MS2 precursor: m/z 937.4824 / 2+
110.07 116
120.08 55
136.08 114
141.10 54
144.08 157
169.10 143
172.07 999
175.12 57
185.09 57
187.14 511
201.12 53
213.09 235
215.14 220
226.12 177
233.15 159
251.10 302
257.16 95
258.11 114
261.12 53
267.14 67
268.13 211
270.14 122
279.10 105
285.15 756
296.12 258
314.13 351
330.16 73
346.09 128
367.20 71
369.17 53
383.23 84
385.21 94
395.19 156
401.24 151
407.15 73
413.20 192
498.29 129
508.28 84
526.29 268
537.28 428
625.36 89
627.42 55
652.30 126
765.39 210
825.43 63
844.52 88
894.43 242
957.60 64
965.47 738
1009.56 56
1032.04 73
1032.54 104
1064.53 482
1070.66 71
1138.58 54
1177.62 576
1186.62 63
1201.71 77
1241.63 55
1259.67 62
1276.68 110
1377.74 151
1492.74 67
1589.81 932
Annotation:
175.12  y1
537.28  y5
652.30  y6
765.39  y7
894.43  y8
965.47  y9
1064.53  y10
1177.62  y11
1276.68  y12
1377.74  y13
1589.81  y15
172.07  b2
285.15  b3
1259.67  y12-NH3
267.14  b3-H2O
268.13  b3-NH3
144.08  a2
257.16  a3
185.09  internal PD-CO
201.12  internal TV
213.09  internal PD
296.12  internal PDT-H2O
314.13  internal PDT
413.20  internal PDTV
526.29  internal PDTVL
625.36  internal PDTVLV
120.08  imm(F)
What it could be:
#1 NGIPDTVLVAEIDSFAGR	probable
Mods: none; Molecular formula: C82H132N22O28; Calculated monoisotopic mass: 1872.9581 Da; Mass error: -4.2 ppm; Matched intensity: 66%; Cleavages seen: 12 of 17

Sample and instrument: The protease used was trypsin. Run on Q Exactive, fragmented with HCD.